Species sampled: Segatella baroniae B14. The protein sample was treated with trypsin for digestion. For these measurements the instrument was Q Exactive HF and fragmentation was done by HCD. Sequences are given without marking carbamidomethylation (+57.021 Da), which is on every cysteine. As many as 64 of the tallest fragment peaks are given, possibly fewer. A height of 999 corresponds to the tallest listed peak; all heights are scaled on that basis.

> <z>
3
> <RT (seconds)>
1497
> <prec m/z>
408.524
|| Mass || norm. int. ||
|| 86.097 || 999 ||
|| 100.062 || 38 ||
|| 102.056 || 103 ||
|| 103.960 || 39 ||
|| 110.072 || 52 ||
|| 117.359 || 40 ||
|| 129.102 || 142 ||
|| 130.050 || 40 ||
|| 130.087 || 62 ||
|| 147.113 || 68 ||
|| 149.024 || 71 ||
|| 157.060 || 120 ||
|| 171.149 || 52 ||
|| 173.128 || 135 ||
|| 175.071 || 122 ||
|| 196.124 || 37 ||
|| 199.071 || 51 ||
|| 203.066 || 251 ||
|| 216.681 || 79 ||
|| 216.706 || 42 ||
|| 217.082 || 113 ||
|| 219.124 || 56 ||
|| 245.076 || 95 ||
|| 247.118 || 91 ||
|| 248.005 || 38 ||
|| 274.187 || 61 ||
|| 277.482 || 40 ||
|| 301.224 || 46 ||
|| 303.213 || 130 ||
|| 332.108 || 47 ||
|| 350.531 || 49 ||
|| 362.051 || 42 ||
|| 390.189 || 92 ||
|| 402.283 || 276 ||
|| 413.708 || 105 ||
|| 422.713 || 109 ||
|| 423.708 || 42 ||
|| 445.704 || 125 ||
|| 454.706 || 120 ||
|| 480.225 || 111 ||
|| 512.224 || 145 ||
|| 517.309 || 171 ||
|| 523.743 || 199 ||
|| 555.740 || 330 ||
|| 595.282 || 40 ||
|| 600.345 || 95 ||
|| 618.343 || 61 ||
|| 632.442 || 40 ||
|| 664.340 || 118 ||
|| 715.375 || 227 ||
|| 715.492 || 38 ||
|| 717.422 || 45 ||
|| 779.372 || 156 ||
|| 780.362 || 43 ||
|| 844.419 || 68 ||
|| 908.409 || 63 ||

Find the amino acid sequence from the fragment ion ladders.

Since the precursor at m/z 408.524 has charge 3+, its neutral mass is 1222.550 Da.

Stepping through the y ions from the C-terminus, beginning from water plus a proton (19.018):
y1 147.113: +128.095 = K
y2 303.213: +156.100 = R
y3 402.283: +99.070 = V
y4 517.309: +115.026 = D
y5 664.340: +147.031 = M(+15.99)
y6 779.372: +115.032 = D
y7 908.409: +129.037 = E
Gap between the last y ion and the whole peptide (MH+): 315.15 = a stretch of undetermined residues

Together the steps give [315.15]EDM[Oxidation]DVRK, with each open stretch written as its mass.

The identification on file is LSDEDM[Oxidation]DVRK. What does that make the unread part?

315.15 Da is LSD, whose residues add up to 315.143.
Whole peptide: calculated 1222.550 Da, measured 1222.550.

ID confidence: 99%
Fragment assignments:
mz,ion
86.097,imm(L/I)
102.056,imm(E)
129.102,y1-18
130.087,y1-17
147.113,y1
173.128,a2
175.071,internal-SD-28
203.066,internal-SD
217.082,internal-DE-28
245.076,internal-DE
303.213,y2
332.108,internal-SDE
390.189,y6^2
402.283,y3
422.713,y7-64^2
445.704,y7-18^2
454.706,y7^2
480.225,y8-64^2
512.224,y8^2
517.309,y4
523.743,y9-64^2
555.740,y9^2
600.345,y5-64
664.340,y5
715.375,y6-64
779.372,y6
844.419,y7-64
908.409,y7